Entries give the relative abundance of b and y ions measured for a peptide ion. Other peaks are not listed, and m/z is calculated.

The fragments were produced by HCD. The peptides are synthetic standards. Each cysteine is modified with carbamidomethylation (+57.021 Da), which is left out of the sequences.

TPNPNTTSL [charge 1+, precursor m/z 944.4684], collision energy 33
(132.1019 5) [y(1)]
(199.1077 361) [b(2)]
(219.1339 77) [y(2)]
(313.1506 640) [b(3)]
(320.1816 33) [y(3)]
(410.2034 33) [b(4)]
(421.2293 56) [y(4)]
(524.2463 250) [b(5)]
(535.2722 33) [y(5)]
(625.2940 169) [b(6)]
(632.3250 1000) [y(6)]
(726.3417 64) [b(7)]
(746.3679 79) [y(7)]
(813.3737 39) [b(8)]
(843.4207 95) [y(8)]

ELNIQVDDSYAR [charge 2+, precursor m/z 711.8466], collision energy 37
(175.1190 322) [y(1)]
(243.1339 342) [b(2)]
(246.1561 76) [y(2)]
(357.1768 487) [b(3)]
(409.2194 64) [y(3)]
(470.2609 55) [b(4)]
(496.2514 823) [y(4)]
(611.2784 606) [y(5)]
(726.3053 653) [y(6)]
(812.4149 15) [b(7)]
(825.3737 861) [y(7)]
(953.4323 1000) [y(8)]
(1066.5164 340) [y(9)]
(1180.5593 246) [y(10)]

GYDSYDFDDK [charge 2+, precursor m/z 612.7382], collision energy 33
(147.1128 1000) [y(1)]
(221.0921 752) [b(2)]
(262.1397 728) [y(2)]
(336.1190 326) [b(3)]
(377.1667 465) [y(3)]
(423.1510 83) [b(4)]
(524.2351 641) [y(4)]
(639.2620 590) [y(5)]
(802.3254 488) [y(6)]
(889.3574 517) [y(7)]
(1004.3843 910) [y(8)]

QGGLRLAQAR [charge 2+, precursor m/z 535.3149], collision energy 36
(175.1190 1000) [y(1)]
(186.0873 163) [b(2)]
(243.1088 67) [b(3)]
(246.1561 200) [y(2)]
(357.7221 37) [y(6)^2]
(374.2146 178) [y(3)]
(412.7405 30) [b(8)^2]
(414.2641 124) [y(7)^2]
(442.7749 57) [y(8)^2]
(445.2518 725) [y(4)]
(471.2856 45) [y(9)^2]
(512.2939 181) [b(5)]
(558.3358 799) [y(5)]
(696.4152 195) [b(7)]
(714.4370 122) [y(6)]
(824.4737 281) [b(8)]
(895.5108 354) [b(9)]

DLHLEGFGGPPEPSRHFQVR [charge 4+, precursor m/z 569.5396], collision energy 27
(175.1190 10) [y(1)]
(229.1183 3) [b(2)]
(342.8579 9) [y(8)^3]
(366.1772 43) [b(3)]
(402.2459 3) [y(3)]
(406.7005 9) [b(7)^2]
(418.2230 21) [y(10)^3]
(435.2112 29) [b(8)^2]
(450.5739 480) [y(11)^3]
(463.7220 30) [b(9)^2]
(465.2568 2) [y(7)^2]
(469.5811 37) [y(12)^3]
(479.2613 29) [b(4)]
(488.5883 52) [y(13)^3]
(512.2484 10) [b(10)^2]
(513.7832 133) [y(8)^2]
(537.6111 8) [y(14)^3]
(560.7747 10) [b(11)^2]
(578.3045 44) [y(9)^2]
(599.6324 3) [y(16)^3]
(608.3038 36) [b(5)]
(625.2960 3) [b(12)^2]
(625.3042 3) [b(17)^3]
(626.8309 1000) [y(10)^2]
(637.3271 7) [y(17)^3]
(665.3253 88) [b(6)]
(667.9904 2) [b(18)^3]
(675.3573 282) [y(11)^2]
(683.0134 10) [y(18)^3]
(686.3733 6) [y(5)]
(703.8680 81) [y(12)^2]
(732.3787 185) [y(13)^2]
(795.3890 8) [b(15)^2]
(805.9130 7) [y(14)^2]
(812.3937 49) [b(7)]
(834.4237 10) [y(15)^2]
(869.4152 36) [b(8)]
(926.4366 262) [b(9)]
(955.4870 2) [y(17)^2]

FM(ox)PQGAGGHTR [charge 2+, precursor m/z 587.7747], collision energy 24
(295.1111 417) [b(2)]
(440.7228 755) [y(9)^2]
(514.2405 43) [y(10)^2]
(520.2224 12) [b(4)]
(527.2685 22) [y(5)]
(598.3056 13) [y(6)]
(648.2810 9) [b(6)]
(655.3270 89) [y(7)]
(880.4384 1000) [y(9)]

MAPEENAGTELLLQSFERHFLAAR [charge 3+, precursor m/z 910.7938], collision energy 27
(175.1190 79) [y(1)]
(203.0849 189) [b(2)]
(300.1376 25) [b(3)]
(429.1802 29) [b(4)]
(435.7565 33) [y(7)^2]
(558.2228 36) [b(5)]
(681.3573 84) [y(11)^2]
(714.4045 29) [y(6)]
(737.8993 127) [y(12)^2]
(743.3029 26) [b(7)]
(794.4413 116) [y(13)^2]
(850.9834 165) [y(14)^2]
(915.5047 140) [y(15)^2]
(966.0285 170) [y(16)^2]
(994.5392 1000) [y(17)^2]
(1030.0579 512) [y(18)^2]
(1077.5178 30) [b(19)^2]
(1087.0792 691) [y(19)^2]
(1151.6006 871) [y(20)^2]
(1207.5941 118) [b(21)^2]
(1216.1218 321) [y(21)^2]
(1264.6482 786) [y(22)^2]
(1300.1667 54) [y(23)^2]

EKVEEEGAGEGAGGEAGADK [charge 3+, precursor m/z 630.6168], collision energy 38
(147.1128 120) [y(1)]
(258.1448 55) [b(2)]
(262.1397 221) [y(2)]
(333.1768 142) [y(3)]
(388.1827 26) [y(9)^2]
(390.1983 427) [y(4)]
(436.7034 19) [b(8)^2]
(461.2354 496) [y(5)]
(486.2558 26) [b(4)]
(529.7355 15) [b(10)^2]
(590.2780 106) [y(6)]
(615.2985 65) [b(5)]
(647.2995 268) [y(7)]
(704.3210 1000) [y(8)]
(744.3410 57) [b(6)]
(775.3581 159) [y(9)]
(801.3625 94) [b(7)]
(832.3795 492) [y(10)]
(872.3996 75) [b(8)]
(929.4211 120) [b(9)]
(961.4221 26) [y(11)]
(1018.4436 61) [y(12)]
(1058.4636 18) [b(10)]
(1115.4851 28) [b(11)]
(1146.5022 17) [y(14)]